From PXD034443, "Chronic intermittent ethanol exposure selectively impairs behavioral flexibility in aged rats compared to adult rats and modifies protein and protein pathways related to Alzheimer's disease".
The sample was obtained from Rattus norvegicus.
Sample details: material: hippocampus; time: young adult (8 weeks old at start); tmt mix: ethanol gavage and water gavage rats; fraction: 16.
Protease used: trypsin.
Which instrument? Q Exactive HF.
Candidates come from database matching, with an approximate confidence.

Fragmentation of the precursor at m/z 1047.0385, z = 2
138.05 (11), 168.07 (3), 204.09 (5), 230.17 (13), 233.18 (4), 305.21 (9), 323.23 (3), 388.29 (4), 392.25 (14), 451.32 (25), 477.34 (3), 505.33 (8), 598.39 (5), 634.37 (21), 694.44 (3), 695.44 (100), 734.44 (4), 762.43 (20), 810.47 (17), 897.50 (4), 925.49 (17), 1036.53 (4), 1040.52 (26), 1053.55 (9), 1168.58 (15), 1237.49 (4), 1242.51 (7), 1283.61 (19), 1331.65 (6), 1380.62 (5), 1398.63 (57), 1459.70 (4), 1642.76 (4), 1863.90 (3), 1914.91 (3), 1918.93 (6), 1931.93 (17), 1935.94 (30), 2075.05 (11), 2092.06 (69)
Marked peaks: 451.32: y1 +K[TMTpro], 598.39: y2 +F, 695.44: y3 +P, 810.47: y4 +D, 1053.55: y6 +QD, 1331.65: y8 +YD, 1459.70: y9 +Q, 392.25: b1 +[TMTpro]-S, 505.33: b2 +L, 634.37: b3 +E, 762.43: b4 +Q, 925.49: b5 +Y, 1040.52: b6 +D, 1168.58: b7 +Q, 1283.61: b8 +D, 1398.63: b9 +D, 1642.76: b11 +PF, 1036.53: y6-17, 1380.62: b9-18, 477.34: a2, 734.44: a4, 897.50: a5, 305.21: intact tag
Possible peptides:
1) [TMTpro]-SLEQYDQDDPFK[TMTpro] 99%
PTMs: a TMTpro tag on the N-terminus and a TMTpro tag on K12; Elemental formula: C81[13C]14H143N17[15N]4O31; Calculated mass: 2092.0610 Da; Precursor error: +0.7 ppm; Bonds covered: 11 of 11; Protein: Epidermal growth factor receptor pathway substrate 15-like 1 (Eps15l1, A0A0G2QC53); Location: 560-571; Measured neutral mass: 2092.062 Da